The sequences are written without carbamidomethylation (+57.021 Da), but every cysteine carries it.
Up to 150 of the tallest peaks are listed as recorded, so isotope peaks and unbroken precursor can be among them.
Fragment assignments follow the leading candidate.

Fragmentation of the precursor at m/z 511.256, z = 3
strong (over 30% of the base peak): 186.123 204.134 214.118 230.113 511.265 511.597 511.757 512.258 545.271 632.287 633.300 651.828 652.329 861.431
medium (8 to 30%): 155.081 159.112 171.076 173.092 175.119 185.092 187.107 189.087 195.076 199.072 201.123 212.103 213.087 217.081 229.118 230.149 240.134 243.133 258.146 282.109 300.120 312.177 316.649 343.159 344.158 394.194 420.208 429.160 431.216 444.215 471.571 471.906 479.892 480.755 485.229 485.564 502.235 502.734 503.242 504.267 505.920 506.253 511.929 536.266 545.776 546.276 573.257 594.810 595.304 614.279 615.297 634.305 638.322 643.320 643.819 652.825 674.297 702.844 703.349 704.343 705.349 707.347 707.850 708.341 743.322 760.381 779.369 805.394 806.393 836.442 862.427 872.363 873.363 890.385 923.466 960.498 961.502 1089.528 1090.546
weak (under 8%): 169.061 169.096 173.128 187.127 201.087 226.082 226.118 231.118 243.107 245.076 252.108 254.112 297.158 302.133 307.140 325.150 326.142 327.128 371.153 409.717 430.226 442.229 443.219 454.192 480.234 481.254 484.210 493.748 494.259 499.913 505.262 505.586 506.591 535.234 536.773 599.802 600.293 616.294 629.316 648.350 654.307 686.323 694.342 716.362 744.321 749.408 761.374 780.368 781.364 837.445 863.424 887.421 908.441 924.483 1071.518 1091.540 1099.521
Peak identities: y(2) +GK = 204.134 | y(4) +TD = 420.208 | y(5) +D = 535.234 | y(6) +P = 632.287 | y(6)(2+) = 316.649 | y(7) +K = 760.381 | y(8) +T = 861.431 | y(8)(2+) = 431.216 | y(9) +V = 960.498 | y(9)(2+) = 480.755 | y(10) +E = 1089.528 | y(10)(2+) = 545.271 | y(11)(2+) +V = 594.810 | y(12)(2+) +N = 651.828 | b(2) +TQ = 230.113 | b(3) +N = 344.158 | b(4) +V = 443.219 | y(2)-H2O = 186.123 | y(2)-NH3 = 187.107 | y(3)-NH3 = 302.133 | y(6)-H2O = 614.279 | y(10)-H2O = 1071.518 | y(10)-H2O(2+) = 536.266 | y(12)-NH3(2+) = 643.320 | y(13)-NH3(2+) = 707.347 | b(2)-H2O = 212.103 | b(2)-NH3 = 213.087 | b(3)-H2O = 326.142 | b(3)-NH3 = 327.128 | b(6)-NH3 = 654.307 | b(8)-NH3(2+) = 442.229 | p-NH3(3+) = 505.586 | NVE-H2O internal = 325.150 | NVE internal = 343.159 | PDTD internal = 429.160 | y(2)-H2O M+1 = 187.127 | b(2) M+1 = 231.118 | y(9)(2+) M+1 = 481.254 | y(10)-H2O(2+) M+1 = 536.773 | y(10)(2+) M+1 = 545.776 | y(10)(2+) M+2 = 546.276 | y(12)-NH3(2+) M+1 = 643.819 | y(12)(2+) M+1 = 652.329 | y(13)-NH3(2+) M+1 = 707.850 | y(8) M+1 = 862.427 | y(8) M+2 = 863.424 | y(9) M+1 = 961.502
Proposed sequence: TQNVEVTKPDTDGK
Confidence in the match: almost certain
Runners-up: nothing close
PTMs: none
Theoretical neutral mass: 1530.7526 Da
Share of listed intensity explained: 39%
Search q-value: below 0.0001

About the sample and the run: Taxonomy: Cricetulus griseus. Proteins were cut into peptides with trypsin. Run on Orbitrap Eclipse, fragmented with HCD.